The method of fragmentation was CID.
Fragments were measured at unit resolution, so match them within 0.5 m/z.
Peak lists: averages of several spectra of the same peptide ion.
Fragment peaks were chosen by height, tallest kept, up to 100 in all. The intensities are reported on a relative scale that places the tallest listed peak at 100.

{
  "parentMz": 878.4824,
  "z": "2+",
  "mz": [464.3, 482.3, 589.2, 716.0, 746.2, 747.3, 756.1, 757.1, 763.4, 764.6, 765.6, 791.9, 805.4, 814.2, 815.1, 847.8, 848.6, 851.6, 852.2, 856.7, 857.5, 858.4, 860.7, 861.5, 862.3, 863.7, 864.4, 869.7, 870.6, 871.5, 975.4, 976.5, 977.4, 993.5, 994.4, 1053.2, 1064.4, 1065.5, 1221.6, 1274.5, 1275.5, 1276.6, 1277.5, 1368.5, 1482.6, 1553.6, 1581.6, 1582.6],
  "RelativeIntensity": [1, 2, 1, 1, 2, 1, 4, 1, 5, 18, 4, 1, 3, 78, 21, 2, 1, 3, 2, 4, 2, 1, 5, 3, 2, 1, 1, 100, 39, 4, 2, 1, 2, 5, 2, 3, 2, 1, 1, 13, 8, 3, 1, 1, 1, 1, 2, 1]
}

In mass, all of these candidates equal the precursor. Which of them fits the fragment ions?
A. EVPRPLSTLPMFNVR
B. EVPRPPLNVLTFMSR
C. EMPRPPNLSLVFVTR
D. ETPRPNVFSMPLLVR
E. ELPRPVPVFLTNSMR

A. Matched b and y ions stand at 15 for A, 8 for B, 3 for C, 6 for D and 5 for E.

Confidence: confident
Fragment assignments: prec-H2O^2+ (869.7), y14^2+ (814.2), y13^2+ (764.6), y11 (1274.5), y11 iso1 (1275.5), y6 (763.4), b9 (993.5), b9 iso1 (994.4), y9 (1064.4), b14 (1581.6), b4 (482.3), b14 iso1 (1582.6), y9 iso1 (1065.5)